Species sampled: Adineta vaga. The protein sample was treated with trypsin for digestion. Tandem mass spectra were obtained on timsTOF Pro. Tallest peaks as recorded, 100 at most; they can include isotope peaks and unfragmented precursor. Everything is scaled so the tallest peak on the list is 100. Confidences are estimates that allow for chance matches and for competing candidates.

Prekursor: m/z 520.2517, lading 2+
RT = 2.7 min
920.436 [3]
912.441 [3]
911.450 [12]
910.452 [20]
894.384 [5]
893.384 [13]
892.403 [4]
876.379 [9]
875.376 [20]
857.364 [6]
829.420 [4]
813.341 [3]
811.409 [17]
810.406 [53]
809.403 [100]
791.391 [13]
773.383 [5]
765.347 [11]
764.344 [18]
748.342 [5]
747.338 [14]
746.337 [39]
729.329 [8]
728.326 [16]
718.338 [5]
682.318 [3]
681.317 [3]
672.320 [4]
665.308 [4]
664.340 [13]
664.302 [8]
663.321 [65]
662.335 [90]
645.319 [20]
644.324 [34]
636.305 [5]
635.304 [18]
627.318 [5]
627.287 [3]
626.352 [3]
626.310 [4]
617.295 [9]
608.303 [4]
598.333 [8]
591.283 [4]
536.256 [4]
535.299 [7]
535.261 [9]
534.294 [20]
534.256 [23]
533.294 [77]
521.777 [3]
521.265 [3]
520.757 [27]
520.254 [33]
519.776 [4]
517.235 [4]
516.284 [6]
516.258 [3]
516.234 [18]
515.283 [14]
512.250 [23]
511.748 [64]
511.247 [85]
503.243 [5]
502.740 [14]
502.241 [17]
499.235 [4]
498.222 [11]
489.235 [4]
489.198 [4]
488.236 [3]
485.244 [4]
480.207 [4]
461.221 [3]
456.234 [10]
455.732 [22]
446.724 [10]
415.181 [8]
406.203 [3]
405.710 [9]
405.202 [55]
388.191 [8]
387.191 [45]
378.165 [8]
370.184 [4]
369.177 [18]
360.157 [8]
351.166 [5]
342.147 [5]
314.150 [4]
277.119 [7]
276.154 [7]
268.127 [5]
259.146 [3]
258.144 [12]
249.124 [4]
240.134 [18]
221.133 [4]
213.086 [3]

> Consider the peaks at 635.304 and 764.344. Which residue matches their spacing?
Delta = 129.040; match: glutamate (E) (residue mass 129.043).

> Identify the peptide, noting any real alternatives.
#1 ETFEKEEK - 99%

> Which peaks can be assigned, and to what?
809.403: y6; 662.335: y5; 511.247: prec-H2O++; 533.294: y4; 511.748: prec-H2O++ M+1; 405.202: y3; 810.406: y6 M+1; 387.191: y3-H2O; 746.337: b6-H2O; 644.324: y5-H2O; 520.254: prec++; 520.757: prec++ M+1; 534.256: internal-FEKE; 512.250: prec-H2O++ M+2; 455.732: y7++; 534.294: y4 M+1; 910.452: y7; 875.376: b7-H2O; 635.304: b5; 764.344: b6; 811.409: y6 M+2; 747.338: b6-H2O M+1; 515.283: y4-H2O; 791.391: y6-H2O; 893.384: b7; 911.450: y7 M+1; 258.144: y2-H2O; 765.347: b6 M+1; 446.724: y7-H2O++; 456.234: y7++ M+1; 617.295: b5-H2O; 876.379: b7-H2O M+1; 535.261: internal-FEKE M+1; 388.191: y3-H2O M+1; 360.157: b3-H2O; 378.165: b3; 277.119: internal-FE; 276.154: y2; 535.299: y4 M+2; 516.284: y4-H2O M+1; 894.384: b7 M+1; 748.342: b6-H2O M+2; 636.305: b5 M+1; 489.198: b4-H2O; 249.124: internal-TF; 213.086: b2-H2O; 406.203: y3 M+1; 259.146: y2-H2O M+1

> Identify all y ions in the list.
y2, y3, y4, y5, y6 and y7.

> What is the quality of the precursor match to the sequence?
The m/z calculates to 520.2508, so the error is +1.8 ppm.

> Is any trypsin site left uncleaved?
No cut occurred after K5, so the count is 1.

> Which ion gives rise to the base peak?
m/z 809.403: y6, the last 6 residues (FEKEEK), charge 1+.